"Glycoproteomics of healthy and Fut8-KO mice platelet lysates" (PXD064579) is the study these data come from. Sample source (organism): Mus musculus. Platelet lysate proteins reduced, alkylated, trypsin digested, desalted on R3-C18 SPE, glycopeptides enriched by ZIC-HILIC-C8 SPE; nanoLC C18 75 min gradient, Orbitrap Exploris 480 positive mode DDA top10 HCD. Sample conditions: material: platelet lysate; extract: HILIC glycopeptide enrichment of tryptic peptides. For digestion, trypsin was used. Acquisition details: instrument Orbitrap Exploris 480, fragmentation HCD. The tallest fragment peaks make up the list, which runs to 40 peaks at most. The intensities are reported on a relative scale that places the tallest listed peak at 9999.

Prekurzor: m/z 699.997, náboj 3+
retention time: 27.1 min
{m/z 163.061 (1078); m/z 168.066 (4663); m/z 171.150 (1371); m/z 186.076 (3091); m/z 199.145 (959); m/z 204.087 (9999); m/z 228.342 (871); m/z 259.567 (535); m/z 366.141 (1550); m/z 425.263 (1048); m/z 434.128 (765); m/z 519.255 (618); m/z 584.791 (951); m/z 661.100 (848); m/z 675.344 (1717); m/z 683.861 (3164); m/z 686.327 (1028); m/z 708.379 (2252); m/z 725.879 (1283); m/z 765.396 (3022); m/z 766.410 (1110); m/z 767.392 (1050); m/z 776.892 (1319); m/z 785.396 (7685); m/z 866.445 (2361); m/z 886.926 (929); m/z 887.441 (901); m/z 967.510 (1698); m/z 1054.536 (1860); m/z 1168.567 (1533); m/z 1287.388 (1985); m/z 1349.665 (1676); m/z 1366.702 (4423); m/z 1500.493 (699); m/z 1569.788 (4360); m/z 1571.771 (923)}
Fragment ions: y3 = 425.263 | y6 = 708.379 | y7 = 765.396 | y8 = 866.445 | y9 = 967.510 | y10 = 1054.536 | y11 = 1168.567 | y11²⁺ = 584.791 | b2 = 199.145 | y10-NH3²⁺ = 519.255 | a2 = 171.150 | HexNAc-2H2O oxonium = 168.066 | HexNAc-H2O oxonium = 186.076 | HexNAc oxonium = 204.087 | HexHexNAc oxonium = 366.141 | Y0²⁺ = 683.861 | Y1²⁺ = 785.396 | Y2²⁺ = 886.926 | Y0 = 1366.702 | Y1 = 1569.788
Potential peptides:
  VVN(HexNAc2Hex2)STTGPGEHLR selected as M+1	0.90
Molecular formula: C85H141N21O40
Calculated monoisotopic mass: 2095.9645 Da
Matched intensity: 76%
Bonds covered: 7 of 12
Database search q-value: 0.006
Source protein: Thrombospondin-1 (Thbs1, P35441)
Position in protein: 1065-1077
Observed mass: 2096.969 Da (M+1 peak)
Stretches of unproven order: P8-E10, H11-R13